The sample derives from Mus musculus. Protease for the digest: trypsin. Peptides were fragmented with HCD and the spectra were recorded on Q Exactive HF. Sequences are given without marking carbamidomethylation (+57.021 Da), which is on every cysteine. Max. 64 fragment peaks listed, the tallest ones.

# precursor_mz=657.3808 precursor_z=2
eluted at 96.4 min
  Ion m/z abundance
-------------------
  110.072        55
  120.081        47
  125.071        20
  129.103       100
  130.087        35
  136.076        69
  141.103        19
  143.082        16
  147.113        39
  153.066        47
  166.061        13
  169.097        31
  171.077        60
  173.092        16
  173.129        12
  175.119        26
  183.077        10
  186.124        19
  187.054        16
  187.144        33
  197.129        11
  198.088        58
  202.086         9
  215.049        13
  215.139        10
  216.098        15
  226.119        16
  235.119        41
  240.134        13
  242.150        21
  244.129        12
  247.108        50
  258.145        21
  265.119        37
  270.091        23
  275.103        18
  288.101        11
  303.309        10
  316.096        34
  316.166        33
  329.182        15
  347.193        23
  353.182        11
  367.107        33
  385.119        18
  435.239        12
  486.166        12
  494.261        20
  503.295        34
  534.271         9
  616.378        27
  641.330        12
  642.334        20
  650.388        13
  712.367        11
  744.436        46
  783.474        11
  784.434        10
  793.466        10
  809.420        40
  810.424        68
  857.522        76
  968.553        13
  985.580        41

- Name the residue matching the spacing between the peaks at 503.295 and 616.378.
  Spacing 113.083 -> leucine or isoleucine (L/I), residue mass 113.084.

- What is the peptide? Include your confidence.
  GSALQLQLSQLR - 99%

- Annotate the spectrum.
  y1 at 175.119, b3-H2O at 198.088, b3 at 216.098, b4 at 329.182, y4 at 503.295, y5 at 616.378, y6 at 744.436, y7 at 857.522, y8-NH3 at 968.553, y8 at 985.580

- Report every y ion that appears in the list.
  y1, y4, y5, y6, y7 and y8.

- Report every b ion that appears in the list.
  b3 and b4.

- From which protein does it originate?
  RUN and FYVE domain-containing protein 1 (Rufy1, Q8BIJ7), residues 534 to 545.